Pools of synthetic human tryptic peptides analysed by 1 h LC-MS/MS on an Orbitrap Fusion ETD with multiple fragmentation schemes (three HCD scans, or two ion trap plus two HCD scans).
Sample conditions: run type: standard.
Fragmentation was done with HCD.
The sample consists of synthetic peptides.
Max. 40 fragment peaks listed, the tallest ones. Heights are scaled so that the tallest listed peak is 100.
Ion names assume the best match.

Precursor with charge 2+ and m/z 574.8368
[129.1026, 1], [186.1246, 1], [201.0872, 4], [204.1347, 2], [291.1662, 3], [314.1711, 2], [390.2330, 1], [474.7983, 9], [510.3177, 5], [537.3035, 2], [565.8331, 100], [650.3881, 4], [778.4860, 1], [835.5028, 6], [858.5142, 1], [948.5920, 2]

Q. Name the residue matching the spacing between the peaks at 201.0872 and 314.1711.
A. Measured gap 113.0839 versus residue mass 113.0841: a match to leucine or isoleucine (L/I).

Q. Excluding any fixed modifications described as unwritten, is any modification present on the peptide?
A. No.

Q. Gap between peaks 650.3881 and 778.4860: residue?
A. The gap amounts to 128.0979; the matching residue is lysine (K) at residue mass 128.0950.

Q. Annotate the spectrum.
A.
mz,ion
204.13,y2 +GK
291.17,y3 +S
390.23,y4 +V
537.30,y5 +F
650.39,y6 +L
778.49,y7 +K
835.50,y8 +G
948.59,y9 +L
474.80,y9^2
510.32,y10^2 +A
201.09,b2 +EA
314.17,b3 +L
858.51,b8
129.10,y1-H2O
186.12,y2-H2O
565.83,prec-H2O^2

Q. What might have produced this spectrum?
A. EALGKLFVSGK
Confidence: 99%
Not ruled out: -